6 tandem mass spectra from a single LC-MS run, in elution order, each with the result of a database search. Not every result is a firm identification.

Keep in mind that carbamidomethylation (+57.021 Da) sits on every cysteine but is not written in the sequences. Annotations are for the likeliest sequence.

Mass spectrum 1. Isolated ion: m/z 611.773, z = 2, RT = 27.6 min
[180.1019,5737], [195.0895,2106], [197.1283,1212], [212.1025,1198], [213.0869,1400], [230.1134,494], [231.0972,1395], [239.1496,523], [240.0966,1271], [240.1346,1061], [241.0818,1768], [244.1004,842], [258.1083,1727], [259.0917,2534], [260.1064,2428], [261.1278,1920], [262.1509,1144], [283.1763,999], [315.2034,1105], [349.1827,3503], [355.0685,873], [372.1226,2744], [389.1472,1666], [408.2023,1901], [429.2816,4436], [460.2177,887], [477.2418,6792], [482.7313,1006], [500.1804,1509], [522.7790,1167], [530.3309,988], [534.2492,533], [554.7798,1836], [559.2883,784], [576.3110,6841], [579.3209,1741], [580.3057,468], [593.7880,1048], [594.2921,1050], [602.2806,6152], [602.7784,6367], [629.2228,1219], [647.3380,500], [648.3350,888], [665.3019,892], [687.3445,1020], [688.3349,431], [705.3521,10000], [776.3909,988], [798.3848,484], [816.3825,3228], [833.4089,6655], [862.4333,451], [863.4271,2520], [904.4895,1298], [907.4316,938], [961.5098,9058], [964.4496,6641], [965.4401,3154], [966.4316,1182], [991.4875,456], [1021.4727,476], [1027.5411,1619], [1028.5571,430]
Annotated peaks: 262.15 [y2]; 349.18 [y3]; 477.24 [y4]; 576.31 [y5]; 705.35 [y6]; 833.41 [y7]; 964.45 [y8]; 482.73 [y8++]; 259.09 [b2]; 460.22 [y4-NH3]; 559.29 [y5-NH3]; 687.34 [y6-H2O]; 816.38 [y7-NH3]; 408.20 [y7-H2O++]; 241.08 [b2-H2O]; 372.12 [b3-H2O]; 500.18 [b4-H2O]; 629.22 [b5-H2O]; 231.10 [a2]; 230.11 [QE-CO internal]; 240.10 [QE-H2O internal]; 258.11 [QE internal]; 260.11 [MQ internal]; 389.15 [EMQ internal]
Suggested sequence: Q(+0.98)EMQEVQSSR
Estimated probability: 0.70
Could also be: QEMQEVQSSR via the M+1 peak (prob. 0.30)
A deamidated peptide is hard to tell from a heavier isotope of the unmodified one.

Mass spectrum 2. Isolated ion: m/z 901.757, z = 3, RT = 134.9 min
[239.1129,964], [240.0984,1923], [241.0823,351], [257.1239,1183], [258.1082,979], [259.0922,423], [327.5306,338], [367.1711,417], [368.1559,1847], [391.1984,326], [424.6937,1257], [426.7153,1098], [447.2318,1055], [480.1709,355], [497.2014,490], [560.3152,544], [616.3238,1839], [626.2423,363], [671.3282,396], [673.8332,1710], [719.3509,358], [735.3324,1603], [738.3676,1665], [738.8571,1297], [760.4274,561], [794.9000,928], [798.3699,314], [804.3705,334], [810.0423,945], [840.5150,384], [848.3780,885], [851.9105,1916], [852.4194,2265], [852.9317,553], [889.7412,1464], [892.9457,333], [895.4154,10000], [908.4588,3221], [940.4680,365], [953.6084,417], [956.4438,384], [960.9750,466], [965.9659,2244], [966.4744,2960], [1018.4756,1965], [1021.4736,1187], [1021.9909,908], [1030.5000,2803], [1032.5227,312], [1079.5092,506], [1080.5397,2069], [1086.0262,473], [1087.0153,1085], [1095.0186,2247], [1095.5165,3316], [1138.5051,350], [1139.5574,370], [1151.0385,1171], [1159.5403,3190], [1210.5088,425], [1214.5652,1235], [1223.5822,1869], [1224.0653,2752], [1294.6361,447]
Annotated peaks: 447.23 [y5]; 560.32 [y6]; 760.43 [y8]; 616.32 [y12++]; 673.83 [y13++]; 738.37 [y14++]; 794.90 [y15++]; 851.91 [y16++]; 908.46 [y17++]; 965.97 [y18++]; 1030.50 [y19++]; 1095.02 [y20++]; 1159.54 [y21++]; 1223.58 [y22++]; 257.12 [b2]; 1021.99 [y19-NH3++]; 1086.03 [y20-H2O++]; 1151.04 [y21-NH3++]; 1214.57 [y22-H2O++]; 239.11 [b2-H2O]; 240.10 [b2-NH3]; 367.17 [b3-H2O]; 368.16 [b3-NH3]; 497.20 [b4-NH3]; 626.24 [b5-NH3]; 1210.51 [b10-NH3]; 895.42 [prec-H2O+++]; 241.08 [EE-H2O internal]; 258.11 [QE internal]; 259.09 [EE internal]; 852.42 [y16++ isotope]; 966.47 [y18++ isotope]; 1095.52 [y20++ isotope]
Suggested sequence: QQQEEEDLNLEDRGEETVLGGGTR via the M+1 peak
Estimated probability: 0.85
Could also be: Q(+0.98)QQEEEDLNLEDRGEETVLGGGTR (prob. 0.05)

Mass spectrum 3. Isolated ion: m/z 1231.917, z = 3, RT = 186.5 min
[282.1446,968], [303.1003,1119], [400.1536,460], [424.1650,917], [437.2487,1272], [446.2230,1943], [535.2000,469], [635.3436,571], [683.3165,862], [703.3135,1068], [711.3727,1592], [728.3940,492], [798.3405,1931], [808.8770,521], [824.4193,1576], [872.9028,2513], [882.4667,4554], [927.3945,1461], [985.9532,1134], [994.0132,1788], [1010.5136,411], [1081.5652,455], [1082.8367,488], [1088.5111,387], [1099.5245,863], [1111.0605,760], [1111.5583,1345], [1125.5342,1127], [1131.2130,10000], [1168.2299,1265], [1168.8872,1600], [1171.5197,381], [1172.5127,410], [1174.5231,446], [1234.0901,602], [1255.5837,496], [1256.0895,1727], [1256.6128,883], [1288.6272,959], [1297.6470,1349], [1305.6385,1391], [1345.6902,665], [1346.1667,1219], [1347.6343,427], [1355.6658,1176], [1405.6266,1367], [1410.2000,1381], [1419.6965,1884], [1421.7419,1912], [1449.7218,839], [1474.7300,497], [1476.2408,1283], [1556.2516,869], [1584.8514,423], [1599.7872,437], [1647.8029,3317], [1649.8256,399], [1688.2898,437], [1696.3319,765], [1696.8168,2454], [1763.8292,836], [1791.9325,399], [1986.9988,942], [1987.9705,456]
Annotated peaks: 446.22 [y4]; 728.39 [y7]; 882.47 [y9]; 1010.51 [y10]; 1081.57 [y11]; 1421.74 [y15]; 711.37 [y15++]; 824.42 [y17++]; 1987.00 [y20]; 994.01 [y20++]; 1111.06 [y22++]; 1297.65 [y25++]; 1696.33 [y32++]; 1131.21 [y32+++]; 303.10 [b2]; 400.15 [b3]; 1288.63 [y25-H2O++]; 1346.17 [y26-H2O++]; 1410.20 [y27-H2O++]; 282.14 [PPS internal]; 437.25 [PGPGK internal]; 683.32 [PPSCIQ internal]; 1111.56 [y22++ isotope]
Suggested sequence: (+42.01)-MEPPSCIQDEPFPHPLEPEPGVSAQPGPGKPSDK
Estimated probability: 0.90
Could also be: none close

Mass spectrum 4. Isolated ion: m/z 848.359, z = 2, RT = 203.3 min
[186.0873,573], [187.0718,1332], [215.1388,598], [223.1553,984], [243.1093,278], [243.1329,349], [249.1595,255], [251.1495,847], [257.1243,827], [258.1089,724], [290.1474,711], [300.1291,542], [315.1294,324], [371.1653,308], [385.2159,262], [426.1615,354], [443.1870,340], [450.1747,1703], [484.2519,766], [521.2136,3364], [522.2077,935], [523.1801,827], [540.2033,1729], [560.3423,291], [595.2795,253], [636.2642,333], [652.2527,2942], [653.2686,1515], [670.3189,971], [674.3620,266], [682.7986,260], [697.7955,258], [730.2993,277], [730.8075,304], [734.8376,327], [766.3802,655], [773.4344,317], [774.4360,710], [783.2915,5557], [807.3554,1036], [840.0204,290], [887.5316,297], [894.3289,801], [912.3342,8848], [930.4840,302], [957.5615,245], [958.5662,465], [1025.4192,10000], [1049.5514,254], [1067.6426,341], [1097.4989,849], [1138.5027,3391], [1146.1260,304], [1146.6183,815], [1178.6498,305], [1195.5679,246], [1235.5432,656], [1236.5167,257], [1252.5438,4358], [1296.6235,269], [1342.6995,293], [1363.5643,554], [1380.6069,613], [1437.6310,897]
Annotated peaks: 290.15 [y2]; 450.17 [y3]; 521.21 [y4]; 652.25 [y5]; 783.29 [y6]; 912.33 [y7]; 1025.42 [y8]; 1138.50 [y9]; 1252.54 [y10]; 1380.61 [y11]; 1437.63 [y12]; 187.07 [b2]; 258.11 [b3]; 315.13 [b4]; 443.19 [b5]; 670.32 [b7]; 894.33 [y7-H2O]; 1363.56 [y11-NH3]; 426.16 [b5-NH3]; 540.20 [b6-NH3]; 766.38 [b8-NH3]; 186.09 [GQ internal]; 215.14 [LE-CO internal]; 243.11 [QN internal]; 243.13 [LE internal]; 257.12 [AGQ internal]; 300.13 [GQN internal]; 371.17 [AGQN internal]
Suggested sequence: GEAGQNLLEMMACDR via the M+1 peak
Estimated probability: 0.90
Could also be: none close

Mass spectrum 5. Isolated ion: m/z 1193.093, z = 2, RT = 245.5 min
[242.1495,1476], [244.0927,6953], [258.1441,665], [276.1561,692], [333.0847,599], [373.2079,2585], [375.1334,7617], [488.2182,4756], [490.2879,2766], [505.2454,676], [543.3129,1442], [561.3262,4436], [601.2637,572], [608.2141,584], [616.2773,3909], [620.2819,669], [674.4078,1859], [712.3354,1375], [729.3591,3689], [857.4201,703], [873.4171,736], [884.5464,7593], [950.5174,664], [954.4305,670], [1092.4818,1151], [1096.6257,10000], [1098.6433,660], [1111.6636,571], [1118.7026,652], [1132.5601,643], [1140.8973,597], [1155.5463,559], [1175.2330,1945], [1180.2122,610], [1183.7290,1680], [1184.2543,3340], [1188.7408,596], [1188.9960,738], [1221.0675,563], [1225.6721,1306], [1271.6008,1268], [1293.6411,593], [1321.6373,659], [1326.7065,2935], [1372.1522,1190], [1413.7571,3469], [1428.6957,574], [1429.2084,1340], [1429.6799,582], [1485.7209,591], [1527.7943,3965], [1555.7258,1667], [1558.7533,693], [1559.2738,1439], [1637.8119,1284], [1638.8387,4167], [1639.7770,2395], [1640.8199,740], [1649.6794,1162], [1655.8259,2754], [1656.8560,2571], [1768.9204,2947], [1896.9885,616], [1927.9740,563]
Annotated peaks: 276.16 [y2]; 490.29 [y4]; 561.33 [y5]; 674.41 [y6]; 884.55 [y8]; 1096.63 [y10]; 1225.67 [y11]; 1326.71 [y12]; 1413.76 [y13]; 1527.79 [y14]; 1768.92 [y16]; 1896.99 [y17]; 244.09 [b2]; 375.13 [b3]; 488.22 [b4]; 616.28 [b5]; 729.36 [b6]; 857.42 [b7]; 258.14 [y2-H2O]; 543.31 [y5-H2O]; 1638.84 [y15-NH3]; 712.34 [b6-NH3]; 954.43 [b8-NH3]; 242.15 [LQ internal]
Suggested sequence: DQMLQIQNSTEPDPLLATLEK via the M+1 peak
Estimated probability: 0.90
Could also be: none close

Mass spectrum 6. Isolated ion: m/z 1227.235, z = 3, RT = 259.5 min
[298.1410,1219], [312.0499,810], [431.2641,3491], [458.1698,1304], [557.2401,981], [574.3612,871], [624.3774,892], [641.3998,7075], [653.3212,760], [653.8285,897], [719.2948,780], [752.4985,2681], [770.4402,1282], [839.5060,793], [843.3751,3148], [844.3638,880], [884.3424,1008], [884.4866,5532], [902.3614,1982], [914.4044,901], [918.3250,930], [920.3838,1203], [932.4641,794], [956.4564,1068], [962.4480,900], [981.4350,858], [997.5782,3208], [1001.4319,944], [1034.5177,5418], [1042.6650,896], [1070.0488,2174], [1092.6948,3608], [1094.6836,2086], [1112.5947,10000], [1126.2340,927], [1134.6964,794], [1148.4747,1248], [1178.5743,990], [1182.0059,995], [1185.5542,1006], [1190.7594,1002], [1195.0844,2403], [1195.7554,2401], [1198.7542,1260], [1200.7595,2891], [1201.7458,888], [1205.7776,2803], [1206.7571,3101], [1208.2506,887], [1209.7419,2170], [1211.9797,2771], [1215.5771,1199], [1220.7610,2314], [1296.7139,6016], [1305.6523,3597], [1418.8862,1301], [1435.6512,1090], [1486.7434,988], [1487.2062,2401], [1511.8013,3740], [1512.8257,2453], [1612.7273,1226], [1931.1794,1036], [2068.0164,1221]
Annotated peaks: 431.26 [y4]; 641.40 [y6]; 770.44 [y7]; 884.49 [y8]; 997.58 [y9]; 1112.59 [y10]; 1296.71 [y12]; 1511.80 [y14]; 2068.02 [y19]; 1034.52 [y19++]; 1070.05 [y20++]; 920.38 [b8]; 1148.47 [b10]; 624.38 [y6-NH3]; 902.36 [b8-H2O]; 1001.43 [b9-H2O]; 298.14 [PAE internal]; 458.17 [PAEC internal]; 557.24 [PAECV internal]
Suggested sequence: AECTEESIVEQTYAPAECVSQAIDINEPIGNLK via the M+1 peak
Estimated probability: 0.55
Could also be: AECTEESIVEQ(+0.98)TYAPAECVSQAIDINEPIGNLK (prob. 0.35)
A deamidated peptide is hard to tell from a heavier isotope of the unmodified one.

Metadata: The sample material stems from Homo sapiens. The sample: material: cell lysate tryptic digest; method: 1D RP UHPLC-MS/MS, 360 min gradient. enzyme=trypsin. Fragmentation was done with HCD.